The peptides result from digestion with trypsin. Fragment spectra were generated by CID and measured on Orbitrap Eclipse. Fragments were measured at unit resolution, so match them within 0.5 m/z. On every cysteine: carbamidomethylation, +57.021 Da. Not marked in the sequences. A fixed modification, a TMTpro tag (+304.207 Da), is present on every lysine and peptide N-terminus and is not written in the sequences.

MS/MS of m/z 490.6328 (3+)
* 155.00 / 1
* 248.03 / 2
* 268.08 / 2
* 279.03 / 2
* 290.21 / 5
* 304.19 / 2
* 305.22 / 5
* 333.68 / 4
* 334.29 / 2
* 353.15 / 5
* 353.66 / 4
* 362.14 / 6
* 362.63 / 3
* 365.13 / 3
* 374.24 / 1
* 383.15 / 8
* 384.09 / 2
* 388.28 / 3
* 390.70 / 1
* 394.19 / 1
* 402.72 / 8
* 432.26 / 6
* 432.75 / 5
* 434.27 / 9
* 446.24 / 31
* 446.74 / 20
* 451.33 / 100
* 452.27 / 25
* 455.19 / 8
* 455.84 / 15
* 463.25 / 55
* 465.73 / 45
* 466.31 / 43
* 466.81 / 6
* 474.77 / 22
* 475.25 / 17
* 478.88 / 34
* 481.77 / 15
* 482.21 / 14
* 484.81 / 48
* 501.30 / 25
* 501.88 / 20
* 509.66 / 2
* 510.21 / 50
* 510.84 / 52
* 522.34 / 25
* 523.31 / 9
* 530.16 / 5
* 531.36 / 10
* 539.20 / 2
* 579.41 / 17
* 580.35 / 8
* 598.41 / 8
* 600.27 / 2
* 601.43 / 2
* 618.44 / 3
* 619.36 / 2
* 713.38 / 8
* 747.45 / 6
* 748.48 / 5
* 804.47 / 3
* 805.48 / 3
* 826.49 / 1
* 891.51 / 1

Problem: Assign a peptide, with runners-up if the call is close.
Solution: SAELVSGAK, 99%

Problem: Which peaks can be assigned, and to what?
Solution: 451.33 y1 | 463.25 b2 | 510.21 b8++ | 484.81 prec-H2O+++ | 465.73 b7-H2O++ | 446.24 b6++ | 522.34 y2 | 452.27 y1 isotope | 501.30 b8-H2O++ | 474.77 b7++ | 579.41 y3 | 523.31 y2 isotope | 434.27 y1-NH3 | 580.35 y3 isotope | 402.72 b5++ | 383.15 y5++ | 747.45 y5-H2O | 353.15 b4++ | 290.21 y3++ | 333.68 y4++ | 804.47 b5 | 891.51 b6

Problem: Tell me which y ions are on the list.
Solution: y1, y2, y3, y4 and y5.

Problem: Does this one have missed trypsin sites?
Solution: There are none.

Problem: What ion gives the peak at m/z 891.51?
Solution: At m/z 891.51: b6, corresponding to the first 6 residues (SAELVS), charge 1+.

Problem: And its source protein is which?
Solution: Putative ABC transporter solute-binding protein (KY5_0887c, A0A291Q342), residues 361 to 369.